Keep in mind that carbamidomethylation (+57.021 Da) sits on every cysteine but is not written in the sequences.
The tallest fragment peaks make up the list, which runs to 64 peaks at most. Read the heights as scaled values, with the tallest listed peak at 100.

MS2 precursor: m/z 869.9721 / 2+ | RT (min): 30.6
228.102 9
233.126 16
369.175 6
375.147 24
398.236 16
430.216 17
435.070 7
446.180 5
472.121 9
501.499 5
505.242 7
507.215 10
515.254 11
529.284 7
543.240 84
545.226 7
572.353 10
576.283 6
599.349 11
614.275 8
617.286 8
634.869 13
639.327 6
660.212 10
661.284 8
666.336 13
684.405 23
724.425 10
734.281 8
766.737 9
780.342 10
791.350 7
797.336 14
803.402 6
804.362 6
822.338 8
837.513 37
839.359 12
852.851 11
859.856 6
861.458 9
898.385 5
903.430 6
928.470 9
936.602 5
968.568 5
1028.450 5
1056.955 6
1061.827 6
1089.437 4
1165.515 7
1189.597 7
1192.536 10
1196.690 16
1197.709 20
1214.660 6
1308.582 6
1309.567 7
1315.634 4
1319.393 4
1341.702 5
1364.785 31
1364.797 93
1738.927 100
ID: STGEPAPYVIVVQGPPK
Estimated probability: 0.90
Mods: none; Chemical formula: C80H127N19O24; Explained intensity: 47%; Bonds covered: 6 of 16; Neutral mass: 1737.930 Da; Residues the ladder does not order: S1-E4, P5-A6, P7-Y8, V11-Q13, G14-K17
Fragment assignments: b3-H2O at 228.102, b4 at 375.147, y4 at 398.236, b6 at 543.240, y7 at 724.425, y8 at 837.513, precursor-NH3^2 at 861.458, y9 at 936.602, y11 at 1196.690, b13 at 1341.702, y13 at 1364.797, precursor at 1738.927

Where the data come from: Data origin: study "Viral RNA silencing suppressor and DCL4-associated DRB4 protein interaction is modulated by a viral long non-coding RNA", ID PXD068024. Biological source: Nicotiana benthamiana. Conditions of this sample: material: leaf; treatment: TurboID-EYFP-p14 (bait); extract: streptavidin enrichment of biotinylated proteins; dose: 200 µM biotin; time: 40 h post-infiltration plus 6 h biotin; method: timsTOF Pro 2, DDA. Protease used: trypsin.